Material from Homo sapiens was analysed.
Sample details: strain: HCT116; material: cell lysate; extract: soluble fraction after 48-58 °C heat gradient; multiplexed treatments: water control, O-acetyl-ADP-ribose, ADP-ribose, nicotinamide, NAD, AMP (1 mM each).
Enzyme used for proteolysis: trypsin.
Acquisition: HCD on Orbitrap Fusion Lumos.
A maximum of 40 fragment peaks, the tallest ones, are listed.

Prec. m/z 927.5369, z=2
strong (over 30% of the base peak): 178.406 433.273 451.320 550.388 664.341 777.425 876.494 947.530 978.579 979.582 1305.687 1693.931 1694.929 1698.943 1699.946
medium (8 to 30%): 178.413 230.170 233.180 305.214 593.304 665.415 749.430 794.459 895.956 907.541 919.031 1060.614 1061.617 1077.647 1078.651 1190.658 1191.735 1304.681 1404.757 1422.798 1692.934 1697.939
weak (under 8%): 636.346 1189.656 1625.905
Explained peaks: y1 451.32, y2 550.39, y3 665.42, y4 794.46, y5 907.54, y6 978.58, y7 1077.65, b1 433.27, b2 593.30, b3 664.34, b4 777.43, b5 876.49, b6 947.53, b7 1060.61, b8 1189.66, b9 1304.68, a3 636.35, a4 749.43, precursor-NH3++ 919.03, whole tag 305.21, y6 isotope 979.58
Putative peptide: (tmtpro)-QC(cam)ALVALEDVK(tmtpro) (99%)
Modifications: a TMTpro tag on the N-terminus, carbamidomethylation on C2 and a TMTpro tag on K11
Elemental formula: C69[13C]14H142N16[15N]4O24S
Calculated mass: 1853.0578 Da
Error: +0.8 ppm
Matched intensity: 49%
Bond coverage: 10 of 10
Protein's organism: Homo sapiens